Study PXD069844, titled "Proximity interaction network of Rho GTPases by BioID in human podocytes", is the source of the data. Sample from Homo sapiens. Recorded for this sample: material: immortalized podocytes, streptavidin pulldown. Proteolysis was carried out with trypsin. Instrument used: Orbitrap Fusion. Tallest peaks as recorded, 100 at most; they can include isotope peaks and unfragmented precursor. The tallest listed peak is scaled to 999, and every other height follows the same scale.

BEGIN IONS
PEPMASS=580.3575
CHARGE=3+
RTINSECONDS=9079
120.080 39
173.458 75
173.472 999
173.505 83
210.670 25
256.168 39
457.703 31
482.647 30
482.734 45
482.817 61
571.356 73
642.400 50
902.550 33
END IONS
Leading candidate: LAAVQLLQFLAPK(cm)IR
P(correct): 0.35
Alternatives: other (prob. 0.65)
Measured neutral mass: 1738.051 Da
Identified fragments: 571.356 [y4], 642.400 [y5], 902.550 [y7], 256.168 [b3], 120.080 [imm. F]